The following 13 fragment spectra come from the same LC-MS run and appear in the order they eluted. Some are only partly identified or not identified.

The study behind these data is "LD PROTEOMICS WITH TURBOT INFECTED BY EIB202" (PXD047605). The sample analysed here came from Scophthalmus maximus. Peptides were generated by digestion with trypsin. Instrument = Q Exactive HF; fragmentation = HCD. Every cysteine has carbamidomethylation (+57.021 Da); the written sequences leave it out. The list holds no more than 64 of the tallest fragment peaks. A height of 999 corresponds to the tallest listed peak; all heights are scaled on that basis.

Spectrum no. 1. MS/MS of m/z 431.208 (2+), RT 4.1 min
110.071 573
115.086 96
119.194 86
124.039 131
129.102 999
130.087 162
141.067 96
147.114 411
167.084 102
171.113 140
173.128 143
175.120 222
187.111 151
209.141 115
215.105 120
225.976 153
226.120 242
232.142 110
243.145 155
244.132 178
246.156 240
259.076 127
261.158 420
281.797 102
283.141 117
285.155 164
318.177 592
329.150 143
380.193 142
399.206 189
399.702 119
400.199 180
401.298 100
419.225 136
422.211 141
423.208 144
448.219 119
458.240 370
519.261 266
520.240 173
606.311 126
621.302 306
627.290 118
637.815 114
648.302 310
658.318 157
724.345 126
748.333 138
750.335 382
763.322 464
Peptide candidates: unknown

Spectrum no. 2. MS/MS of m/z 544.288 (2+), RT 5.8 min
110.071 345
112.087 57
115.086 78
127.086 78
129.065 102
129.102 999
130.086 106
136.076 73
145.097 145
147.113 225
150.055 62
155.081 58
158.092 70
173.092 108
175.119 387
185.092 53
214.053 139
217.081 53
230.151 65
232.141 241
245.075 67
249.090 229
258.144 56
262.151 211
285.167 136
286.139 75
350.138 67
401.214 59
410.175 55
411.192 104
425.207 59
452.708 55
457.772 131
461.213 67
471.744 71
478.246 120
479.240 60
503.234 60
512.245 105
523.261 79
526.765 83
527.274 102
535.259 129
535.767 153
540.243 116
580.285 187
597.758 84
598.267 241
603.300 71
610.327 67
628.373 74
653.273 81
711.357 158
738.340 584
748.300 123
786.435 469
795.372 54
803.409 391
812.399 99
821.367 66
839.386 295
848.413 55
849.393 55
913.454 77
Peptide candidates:
- GARPVEMATR [0.60]
Fragment assignments:
- 112.087: imm R-NH3
- 129.065: b(2)
- 158.092: y(1)-NH3
- 175.119: y(1)
- 232.141: b(5)-H2O^2+
- 285.167: b(3)
- 461.213: y(4)-NH3
- 471.744: y(8)-NH3^2+
- 478.246: y(4)
- 535.767: parent-NH3^2+
- 610.327: b(6)
- 795.372: b(8)-NH3
- 803.409: y(7)
- 812.399: b(8)
- 913.454: b(9)

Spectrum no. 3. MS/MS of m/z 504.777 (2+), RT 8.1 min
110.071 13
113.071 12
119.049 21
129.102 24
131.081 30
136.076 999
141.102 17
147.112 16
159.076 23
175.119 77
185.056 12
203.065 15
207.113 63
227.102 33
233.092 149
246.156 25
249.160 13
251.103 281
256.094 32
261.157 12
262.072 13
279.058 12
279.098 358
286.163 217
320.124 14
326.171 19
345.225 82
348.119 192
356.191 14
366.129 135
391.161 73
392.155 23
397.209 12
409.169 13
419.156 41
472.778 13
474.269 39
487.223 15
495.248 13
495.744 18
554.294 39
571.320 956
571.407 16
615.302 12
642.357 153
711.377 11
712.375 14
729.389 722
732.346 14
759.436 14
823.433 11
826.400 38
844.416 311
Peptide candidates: unknown
Seems to contain ions of: YDSAPEVAR (2+, m/z 504.24): y(1) 175.119, y(2) 246.156, b(2) 279.098, y(3) 345.225, b(3) 366.129, y(4) 474.269, y(5) 571.320, y(6) 642.357, y(7) 729.389, y(8) 844.416

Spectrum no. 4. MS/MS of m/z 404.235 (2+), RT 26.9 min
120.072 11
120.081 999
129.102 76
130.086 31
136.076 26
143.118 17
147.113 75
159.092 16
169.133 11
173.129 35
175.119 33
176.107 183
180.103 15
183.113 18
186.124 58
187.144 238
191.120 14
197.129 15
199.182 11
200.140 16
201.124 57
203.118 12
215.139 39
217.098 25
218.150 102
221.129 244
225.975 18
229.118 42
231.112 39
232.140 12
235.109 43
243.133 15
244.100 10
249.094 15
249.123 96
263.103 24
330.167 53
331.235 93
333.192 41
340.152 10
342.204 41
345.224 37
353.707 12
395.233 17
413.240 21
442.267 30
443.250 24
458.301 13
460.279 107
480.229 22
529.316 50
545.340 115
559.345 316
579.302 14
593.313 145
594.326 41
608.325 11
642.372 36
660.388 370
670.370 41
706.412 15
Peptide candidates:
- FTVELAK [0.95]
Order not shown by the fragments: none
Fragment assignments:
- 120.081: imm F
- 129.102: y(1)-H2O
- 130.086: y(1)-NH3
- 147.113: y(1)
- 200.140: y(2)-H2O
- 201.124: y(2)-NH3
- 215.139: internal EL-CO
- 218.150: y(2)
- 221.129: a(2)
- 229.118: internal VE
- 231.112: b(2)-H2O
- 243.133: internal EL
- 249.123: b(2)
- 330.167: internal TVE
- 331.235: y(3)
- 342.204: internal VEL
- 395.233: parent-H2O^2+
- 413.240: internal VELA
- 442.267: y(4)-H2O
- 443.250: y(4)-NH3
- 460.279: y(4)
- 559.345: y(5)
- 660.388: y(6)

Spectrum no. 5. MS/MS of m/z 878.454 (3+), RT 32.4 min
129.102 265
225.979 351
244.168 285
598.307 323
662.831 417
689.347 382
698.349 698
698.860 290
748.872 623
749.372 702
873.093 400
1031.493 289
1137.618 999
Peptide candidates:
- KQDRPDQLVDEATPTPTPEASLPK [0.60]
Fragment assignments:
- 129.102: y(1)-H2O
- 244.168: y(2)
- 598.307: b(10)^2+
- 662.831: b(11)^2+
- 689.347: b(12)-H2O^2+
- 698.349: b(12)^2+
- 748.872: b(13)^2+
- 749.372: b(13)^2+ isotope
- 1137.618: y(11)

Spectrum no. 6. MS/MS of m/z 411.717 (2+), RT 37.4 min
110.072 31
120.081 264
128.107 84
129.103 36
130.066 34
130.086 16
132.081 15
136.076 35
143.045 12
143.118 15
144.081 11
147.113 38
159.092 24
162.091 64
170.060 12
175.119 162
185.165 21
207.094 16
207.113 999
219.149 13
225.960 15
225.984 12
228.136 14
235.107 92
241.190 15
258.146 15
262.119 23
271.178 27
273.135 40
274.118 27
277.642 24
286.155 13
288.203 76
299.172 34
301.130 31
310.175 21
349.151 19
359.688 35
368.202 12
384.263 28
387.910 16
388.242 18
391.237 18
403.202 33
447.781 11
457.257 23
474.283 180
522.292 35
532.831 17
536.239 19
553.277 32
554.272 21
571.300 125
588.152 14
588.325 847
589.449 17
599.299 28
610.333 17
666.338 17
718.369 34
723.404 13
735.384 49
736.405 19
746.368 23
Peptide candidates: no confident match

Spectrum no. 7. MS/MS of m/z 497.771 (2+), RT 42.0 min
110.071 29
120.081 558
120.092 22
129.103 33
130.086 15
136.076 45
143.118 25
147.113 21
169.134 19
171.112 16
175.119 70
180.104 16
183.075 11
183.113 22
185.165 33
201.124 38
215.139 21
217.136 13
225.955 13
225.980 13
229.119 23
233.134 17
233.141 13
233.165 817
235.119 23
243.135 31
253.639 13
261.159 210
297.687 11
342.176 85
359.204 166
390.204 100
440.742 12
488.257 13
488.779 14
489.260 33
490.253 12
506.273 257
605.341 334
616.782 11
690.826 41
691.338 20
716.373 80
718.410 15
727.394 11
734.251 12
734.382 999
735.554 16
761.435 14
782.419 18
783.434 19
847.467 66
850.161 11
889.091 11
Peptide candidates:
- FIEVFPSR [0.95]
Order not shown by the fragments: P6-S7
Fragment assignments:
- 120.081: imm F
- 175.119: y(1)
- 201.124: internal EV-CO
- 215.139: internal IE-CO
- 229.119: internal EV
- 233.165: a(2)
- 243.135: internal IE
- 253.639: y(4)^2+
- 261.159: b(2)
- 342.176: y(3)-NH3
- 359.204: y(3)
- 390.204: b(3)
- 488.257: y(4)-H2O
- 489.260: parent-NH3^2+
- 506.273: y(4)
- 605.341: y(5)
- 716.373: y(6)-H2O
- 734.382: y(6)
- 847.467: y(7)

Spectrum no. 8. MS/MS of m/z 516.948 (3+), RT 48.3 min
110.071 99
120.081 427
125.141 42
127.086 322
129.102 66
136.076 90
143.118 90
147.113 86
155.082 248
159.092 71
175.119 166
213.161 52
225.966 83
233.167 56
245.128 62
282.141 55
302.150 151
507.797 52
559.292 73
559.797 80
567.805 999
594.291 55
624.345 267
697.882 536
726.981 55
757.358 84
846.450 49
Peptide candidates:
- GPFLPGYREPLFR [0.85]
Order not shown by the fragments: G1-P2, P5-F12
Fragment assignments:
- 120.081: imm F
- 127.086: a(2)
- 136.076: imm Y
- 155.082: b(2)
- 175.119: y(1)
- 245.128: internal PF
- 302.150: b(3)
- 559.292: y(9)-NH3^2+
- 559.797: y(9)-NH3^2+ isotope
- 567.805: y(9)^2+
- 624.345: y(10)^2+
- 697.882: y(11)^2+

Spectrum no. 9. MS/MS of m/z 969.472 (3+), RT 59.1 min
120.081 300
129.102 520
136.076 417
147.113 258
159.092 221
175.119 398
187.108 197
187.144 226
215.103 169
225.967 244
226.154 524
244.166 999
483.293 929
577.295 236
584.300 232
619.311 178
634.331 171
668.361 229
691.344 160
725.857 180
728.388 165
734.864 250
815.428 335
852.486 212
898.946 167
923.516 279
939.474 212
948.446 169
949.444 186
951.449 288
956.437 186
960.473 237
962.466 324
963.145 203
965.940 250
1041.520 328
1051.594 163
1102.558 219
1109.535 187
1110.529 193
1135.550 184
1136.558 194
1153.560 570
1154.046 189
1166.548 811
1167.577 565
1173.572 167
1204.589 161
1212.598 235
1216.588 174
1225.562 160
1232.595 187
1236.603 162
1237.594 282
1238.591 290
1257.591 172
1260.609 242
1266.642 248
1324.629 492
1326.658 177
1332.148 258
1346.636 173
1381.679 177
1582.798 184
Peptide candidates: unknown

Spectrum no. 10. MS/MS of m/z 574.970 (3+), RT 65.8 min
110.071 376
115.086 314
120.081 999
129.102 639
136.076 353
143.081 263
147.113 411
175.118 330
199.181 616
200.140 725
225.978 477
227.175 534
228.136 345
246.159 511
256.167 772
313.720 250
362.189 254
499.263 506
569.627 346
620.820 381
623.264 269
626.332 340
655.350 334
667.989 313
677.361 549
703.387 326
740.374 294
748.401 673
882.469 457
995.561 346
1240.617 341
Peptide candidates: unknown

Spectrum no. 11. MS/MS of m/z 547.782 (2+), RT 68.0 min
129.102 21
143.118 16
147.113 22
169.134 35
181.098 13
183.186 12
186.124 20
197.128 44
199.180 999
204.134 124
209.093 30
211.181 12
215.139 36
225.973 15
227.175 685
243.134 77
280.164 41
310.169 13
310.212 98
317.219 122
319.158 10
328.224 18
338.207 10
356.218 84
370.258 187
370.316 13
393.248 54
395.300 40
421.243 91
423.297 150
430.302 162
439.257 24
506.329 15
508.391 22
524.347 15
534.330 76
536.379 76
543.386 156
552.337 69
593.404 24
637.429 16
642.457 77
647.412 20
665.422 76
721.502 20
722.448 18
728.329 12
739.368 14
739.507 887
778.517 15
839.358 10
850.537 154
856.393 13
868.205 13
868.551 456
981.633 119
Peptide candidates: none found
Seems to contain ions of: LLEPVLLLGK (2+, m/z 547.86): y(1) 147.113, y(2) 204.134, b(2) 227.175, y(3) 317.219, b(3) 356.218, y(4) 430.302, y(5) 543.386, b(5) 552.337, y(6) 642.457, b(6) 665.422, y(7) 739.507, y(8) 868.551, y(9) 981.633

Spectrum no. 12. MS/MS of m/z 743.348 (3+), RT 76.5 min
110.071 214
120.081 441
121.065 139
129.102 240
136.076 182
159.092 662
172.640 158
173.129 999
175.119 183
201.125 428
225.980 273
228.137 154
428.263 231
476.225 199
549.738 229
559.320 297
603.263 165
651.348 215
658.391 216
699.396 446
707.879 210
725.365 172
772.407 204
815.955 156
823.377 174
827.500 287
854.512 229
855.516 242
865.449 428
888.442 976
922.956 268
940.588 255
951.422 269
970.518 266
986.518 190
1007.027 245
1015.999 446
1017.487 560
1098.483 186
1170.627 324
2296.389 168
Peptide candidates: unidentified

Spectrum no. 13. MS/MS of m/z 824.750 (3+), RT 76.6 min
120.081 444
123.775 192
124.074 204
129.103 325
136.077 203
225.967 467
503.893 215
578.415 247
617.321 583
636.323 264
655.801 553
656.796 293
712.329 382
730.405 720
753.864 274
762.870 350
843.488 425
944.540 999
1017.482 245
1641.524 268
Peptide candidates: not identified